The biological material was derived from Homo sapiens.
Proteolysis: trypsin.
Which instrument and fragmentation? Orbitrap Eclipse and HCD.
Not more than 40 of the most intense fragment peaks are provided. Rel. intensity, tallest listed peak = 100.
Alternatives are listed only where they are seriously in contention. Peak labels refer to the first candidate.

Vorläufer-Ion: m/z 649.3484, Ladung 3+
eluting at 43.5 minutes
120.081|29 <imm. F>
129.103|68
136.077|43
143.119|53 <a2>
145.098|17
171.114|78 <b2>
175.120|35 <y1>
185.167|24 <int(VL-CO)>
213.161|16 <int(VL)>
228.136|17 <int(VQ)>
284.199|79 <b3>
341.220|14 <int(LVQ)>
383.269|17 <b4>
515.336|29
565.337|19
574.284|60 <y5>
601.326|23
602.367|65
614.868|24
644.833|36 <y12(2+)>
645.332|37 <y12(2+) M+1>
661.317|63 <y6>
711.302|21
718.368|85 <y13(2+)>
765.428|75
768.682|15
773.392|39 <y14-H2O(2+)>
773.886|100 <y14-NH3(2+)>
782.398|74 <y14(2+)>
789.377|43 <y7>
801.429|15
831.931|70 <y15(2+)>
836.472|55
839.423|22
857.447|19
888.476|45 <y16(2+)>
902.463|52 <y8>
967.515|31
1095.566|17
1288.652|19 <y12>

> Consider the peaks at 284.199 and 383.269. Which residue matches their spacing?
The distance between the peaks is 99.070, which fits the residue mass of valine (V), 99.068.

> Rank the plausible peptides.
AVLVQFSNGKLQSPGNMR
Conf.: 99%

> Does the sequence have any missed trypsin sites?
1 in total, after K10.

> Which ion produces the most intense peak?
The peak at m/z 773.886 is assigned to y14-NH3(2+), which represents the last 14 residues (QFSNGKLQSPGNMR), charge 2+ after loss of ammonia.